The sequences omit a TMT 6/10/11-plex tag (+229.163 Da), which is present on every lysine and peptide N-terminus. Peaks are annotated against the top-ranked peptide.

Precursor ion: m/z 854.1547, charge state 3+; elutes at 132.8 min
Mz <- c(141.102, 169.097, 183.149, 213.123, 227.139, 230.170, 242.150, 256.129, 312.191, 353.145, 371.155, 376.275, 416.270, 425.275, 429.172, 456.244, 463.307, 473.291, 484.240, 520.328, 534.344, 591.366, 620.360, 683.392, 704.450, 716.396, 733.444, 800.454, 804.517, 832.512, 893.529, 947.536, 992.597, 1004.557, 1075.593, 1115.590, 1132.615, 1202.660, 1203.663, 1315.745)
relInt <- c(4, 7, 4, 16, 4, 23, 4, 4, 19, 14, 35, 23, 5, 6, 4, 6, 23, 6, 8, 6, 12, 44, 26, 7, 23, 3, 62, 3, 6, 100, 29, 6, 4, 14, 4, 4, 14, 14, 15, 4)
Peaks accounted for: 376.275 y1; 463.307 y2; 534.344 y3; 591.366 y4; 704.450 y5; 947.536 y7; 1004.557 y8; 1075.593 y9; 1132.615 y10; 416.270 b2; 473.291 b3; 620.360 b4; 733.444 b5; 832.512 b6; 1202.660 b10; 1315.745 b11; 1115.590 y10-NH3; 804.517 a6; 141.102 int(PA-CO); 169.097 int(PA); 242.150 int(LGA); 256.129 int(PAS); 371.155 int(PASD); 484.240 int(PASDL); 230.170 whole tag; 1203.663 b10 isotope
Shortlist: {"SVGFLVPASDLLGAGNELGASK": 0.99}
Calculated monoisotopic mass: 2559.4314 Da
Bonds covered: 16 of 21
Protein's organism: Drosophila melanogaster
Order not fixed by the main ion series: S1-V2, P7-D10, N16-E17

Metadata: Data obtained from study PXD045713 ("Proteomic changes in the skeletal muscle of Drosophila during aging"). This one is from Drosophila melanogaster. Recorded for this sample: run type: fraction series; strain: w1118; material: thorax (skeletal muscle), male; mixed conditions: age 1 week and 8 weeks; fraction: 6. Proteolytic enzyme: trypsin. Recorded with HCD fragmentation (instrument: Orbitrap Fusion).